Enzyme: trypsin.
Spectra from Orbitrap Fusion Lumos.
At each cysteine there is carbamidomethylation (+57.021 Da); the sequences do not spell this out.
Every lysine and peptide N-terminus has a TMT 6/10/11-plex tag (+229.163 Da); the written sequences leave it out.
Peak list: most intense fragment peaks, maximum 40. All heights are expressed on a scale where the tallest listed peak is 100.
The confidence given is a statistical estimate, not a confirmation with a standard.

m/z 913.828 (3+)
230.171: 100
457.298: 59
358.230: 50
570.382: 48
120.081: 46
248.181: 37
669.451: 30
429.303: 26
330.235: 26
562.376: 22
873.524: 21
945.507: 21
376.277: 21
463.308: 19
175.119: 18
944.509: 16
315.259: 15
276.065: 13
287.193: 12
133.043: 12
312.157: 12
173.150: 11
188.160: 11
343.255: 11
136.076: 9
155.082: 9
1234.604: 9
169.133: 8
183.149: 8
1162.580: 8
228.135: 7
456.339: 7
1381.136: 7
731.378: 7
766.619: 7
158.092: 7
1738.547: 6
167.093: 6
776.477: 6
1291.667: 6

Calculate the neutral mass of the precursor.
2738.462 Da, i.e. (m/z − 1.00728) × 3.

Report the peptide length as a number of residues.
Residue count: 21.

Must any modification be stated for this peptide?
Nope.

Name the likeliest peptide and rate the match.
GAVLVCDMSSNFLSRPVDVSK (near certain, 99%)

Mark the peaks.
120.081: imm(F), 133.043: imm(C(cam)), 230.171: whole tag, 276.065: internal-CD, 287.193: b1, 312.157: internal-PVD, 330.235: a2, 358.230: b2, 376.277: y1, 429.303: a3, 457.298: b3, 463.308: y2, 562.376: y3, 570.382: b4, 669.451: b5, 776.477: y5, 873.524: y6, 944.509: b7, 1162.580: b9

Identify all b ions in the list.
b1, b2, b3, b4, b5, b7 and b9.